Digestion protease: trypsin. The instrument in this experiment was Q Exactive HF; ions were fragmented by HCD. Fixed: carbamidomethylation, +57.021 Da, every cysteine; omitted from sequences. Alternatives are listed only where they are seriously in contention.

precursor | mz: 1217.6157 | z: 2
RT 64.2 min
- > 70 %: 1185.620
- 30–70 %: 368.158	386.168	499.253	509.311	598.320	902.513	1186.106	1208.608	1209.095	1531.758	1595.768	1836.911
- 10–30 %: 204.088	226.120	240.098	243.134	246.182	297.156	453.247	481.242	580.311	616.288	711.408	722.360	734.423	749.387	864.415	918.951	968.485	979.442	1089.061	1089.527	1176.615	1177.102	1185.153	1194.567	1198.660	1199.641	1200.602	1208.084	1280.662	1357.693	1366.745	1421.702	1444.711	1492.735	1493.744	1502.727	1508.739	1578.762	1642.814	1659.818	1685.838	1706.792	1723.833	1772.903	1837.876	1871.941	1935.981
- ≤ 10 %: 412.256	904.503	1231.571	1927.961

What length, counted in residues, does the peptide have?
The peptide has 22 residues.

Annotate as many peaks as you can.
mz,ion
246.182,y2
749.387,y6
864.415,y7
979.442,y8
1194.567,y10
1421.702,y13
1508.739,y14
1595.768,y15
1723.833,y16
1836.911,y17
918.951,y17^2
1935.981,y18
968.485,y18^2
1089.061,y20^2
386.168,b3
499.253,b4
598.320,b5
711.408,b6
1685.838,b16
1927.961,b18
1089.527,y9-H2O
1357.693,y13-CH4SO
1531.758,y15-CH4SO
1659.818,y16-CH4SO
1706.792,y16-NH3
1772.903,y17-CH4SO
240.098,b2-H2O
368.158,b3-H2O
481.242,b4-H2O
580.311,b5-H2O
1185.620,precursor-CH4SO^2
1208.608,precursor-H2O^2
1209.095,precursor-NH3^2
243.134,internal-IE

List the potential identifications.
- EQQIVIQSSGGLSKDDIENM[+15.9949]VK	99%

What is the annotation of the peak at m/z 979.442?
For m/z 979.442, the assignment is y8: the last 8 residues (DDIENMVK), charge 1+.

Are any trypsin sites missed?
1 (after K14).

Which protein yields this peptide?
Stress-70 protein, mitochondrial (HSPA9, P38646), residues 542 to 563.